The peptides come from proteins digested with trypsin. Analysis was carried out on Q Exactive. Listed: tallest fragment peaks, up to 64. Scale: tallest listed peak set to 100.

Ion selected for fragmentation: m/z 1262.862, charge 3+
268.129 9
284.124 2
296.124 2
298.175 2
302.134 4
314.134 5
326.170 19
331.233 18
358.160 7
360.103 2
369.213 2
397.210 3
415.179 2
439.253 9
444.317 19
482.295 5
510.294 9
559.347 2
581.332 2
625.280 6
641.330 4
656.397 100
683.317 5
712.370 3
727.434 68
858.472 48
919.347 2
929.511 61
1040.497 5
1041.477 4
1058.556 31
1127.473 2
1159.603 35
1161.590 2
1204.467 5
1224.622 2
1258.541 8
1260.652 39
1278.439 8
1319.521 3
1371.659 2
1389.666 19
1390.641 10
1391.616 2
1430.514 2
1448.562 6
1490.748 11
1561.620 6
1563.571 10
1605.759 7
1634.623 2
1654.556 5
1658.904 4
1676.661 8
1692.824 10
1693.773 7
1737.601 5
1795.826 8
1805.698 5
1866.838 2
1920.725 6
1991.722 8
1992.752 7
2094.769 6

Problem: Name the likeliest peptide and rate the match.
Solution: IDEPSTPYHSMMGDDEDACSDTETTEAMAPDILAK (confidence 99%)

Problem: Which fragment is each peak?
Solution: y3 (331.233), y4 (444.317), y5 (559.347), y6 (656.397), y7 (727.434), y8 (858.472), y9 (929.511), y10 (1058.556), y11 (1159.603), y12 (1260.652), y14 (1490.748), y15 (1605.759), y16 (1692.824), y17 (1795.826), y18 (1866.838), b3 (358.160), b11 (1258.541), b14 (1561.620), b15 (1676.661), b16 (1805.698), b17 (1920.725), b19 (2094.769), y13-H2O (1371.659), b6-H2O (625.280), internal APD (284.124), internal EPS-H2O (296.124), internal TEA (302.134), internal EPS (314.134), internal PDI (326.170), internal DDE (360.103), internal APDI (397.210), internal EPST (415.179), internal PDIL (439.253), internal PDILA (510.294), internal PSTPYH (683.317)

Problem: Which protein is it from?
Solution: Protein phosphatase 1 regulatory inhibitor subunit 2 (PPP1R2, F6T1H7, Macaca mulatta), residues 68 to 102.